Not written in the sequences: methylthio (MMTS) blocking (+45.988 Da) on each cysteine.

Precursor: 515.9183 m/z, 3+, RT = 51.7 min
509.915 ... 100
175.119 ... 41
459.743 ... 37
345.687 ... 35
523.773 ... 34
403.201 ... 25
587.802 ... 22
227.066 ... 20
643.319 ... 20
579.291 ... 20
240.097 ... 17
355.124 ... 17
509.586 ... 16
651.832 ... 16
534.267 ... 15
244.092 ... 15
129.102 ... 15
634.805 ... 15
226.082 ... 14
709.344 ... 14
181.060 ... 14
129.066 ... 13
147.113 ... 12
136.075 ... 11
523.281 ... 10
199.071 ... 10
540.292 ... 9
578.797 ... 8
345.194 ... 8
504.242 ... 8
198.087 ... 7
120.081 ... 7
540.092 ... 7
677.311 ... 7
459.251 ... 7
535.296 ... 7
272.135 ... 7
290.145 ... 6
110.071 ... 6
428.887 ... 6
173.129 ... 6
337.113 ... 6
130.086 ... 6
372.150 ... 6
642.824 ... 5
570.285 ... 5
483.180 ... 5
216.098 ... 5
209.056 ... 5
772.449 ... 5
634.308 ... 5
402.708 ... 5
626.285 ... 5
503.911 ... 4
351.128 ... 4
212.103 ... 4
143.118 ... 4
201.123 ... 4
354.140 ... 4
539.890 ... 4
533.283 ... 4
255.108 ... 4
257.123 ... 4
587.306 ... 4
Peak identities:
175.119: y1 +R
290.145: y2 +N[+0.9840]
534.267: y4 +PF
345.687: y5++ +R
403.201: y6++ +D
459.743: y7++ +L
523.773: y8++ +Q
587.802: y9++ +Q
651.832: y10++ +Q
709.344: y11++ +D
244.092: b2 +QD
372.150: b3 +Q
272.135: y2-H2O
578.797: y9-H2O++
579.291: y9-NH3++
642.824: y10-H2O++
643.319: y10-NH3++
226.082: b2-H2O
227.066: b2-NH3
354.140: b3-H2O
355.124: b3-NH3
483.180: b4-NH3
677.311: b11-H2O++
216.098: a2
509.915: p-H2O+++
257.123: internal QQ
120.081: immonium F
Call: QDQQQLDRPFN[+0.9840]R
Assignment confidence: strong
Elemental formula: C64H100N22O23; Calculated mass: 1544.7332 Da; Error: -0.1 ppm; Explained intensity: 65%; Cleavages seen: 10 of 11; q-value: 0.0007; Protein: PHD finger protein 3 (PHF3, Q92576); Measured neutral mass: 1544.733 Da; Residues whose order the peaks leave open: P9-F10

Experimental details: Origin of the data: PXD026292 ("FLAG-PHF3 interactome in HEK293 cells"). The origin of the sample is Homo sapiens. Sample conditions: strain: HEK293T; material: cells (anti-FLAG immunoprecipitate); time: 48 h after transfection. Enzyme used for proteolysis: trypsin. Measured on Q Exactive (HCD).